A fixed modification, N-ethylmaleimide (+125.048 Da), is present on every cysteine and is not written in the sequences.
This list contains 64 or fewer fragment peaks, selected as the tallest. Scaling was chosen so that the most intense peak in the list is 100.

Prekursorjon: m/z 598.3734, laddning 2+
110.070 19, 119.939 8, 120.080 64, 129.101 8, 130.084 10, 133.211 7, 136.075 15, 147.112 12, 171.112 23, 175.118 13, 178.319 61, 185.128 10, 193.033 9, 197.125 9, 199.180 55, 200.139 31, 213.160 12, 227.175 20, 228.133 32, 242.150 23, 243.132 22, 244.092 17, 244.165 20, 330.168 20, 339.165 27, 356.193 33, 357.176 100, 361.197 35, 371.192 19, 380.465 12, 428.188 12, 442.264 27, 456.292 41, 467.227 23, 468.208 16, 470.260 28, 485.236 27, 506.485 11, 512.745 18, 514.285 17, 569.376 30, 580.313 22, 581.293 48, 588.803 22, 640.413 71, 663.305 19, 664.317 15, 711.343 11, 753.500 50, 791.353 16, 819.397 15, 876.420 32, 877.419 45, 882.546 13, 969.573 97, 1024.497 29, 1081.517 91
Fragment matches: y1 175.118; a2 199.180; b2 227.175; internal-LSE 330.168; y4 456.292; y5 569.376; y6 640.413; y7 753.500; y8 882.546; y9 969.573
Proposed sequence: LLSELALPALR
Chance of being right: 99%
Modifications: none; Theoretical neutral mass: 1194.7336 Da; Error: -1.1 ppm; Matched intensity: 26%; Cleavages seen: 7 of 10; Precursor neutral mass: 1194.732 Da

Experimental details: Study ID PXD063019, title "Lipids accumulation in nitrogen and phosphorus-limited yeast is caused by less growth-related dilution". Species listed for the study: Yarrowia lipolytica and Rhodotorula toruloides. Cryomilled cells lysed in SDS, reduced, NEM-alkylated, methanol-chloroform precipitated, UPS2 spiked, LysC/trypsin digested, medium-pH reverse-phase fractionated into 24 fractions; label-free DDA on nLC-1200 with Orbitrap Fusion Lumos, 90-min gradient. Recorded for this sample: strain: IFO0880; material: cells; method: label-free data-dependent acquisition, Orbitrap Fusion Lumos. Digestion of the proteins employed trypsin. The spectra were recorded with HCD fragmentation.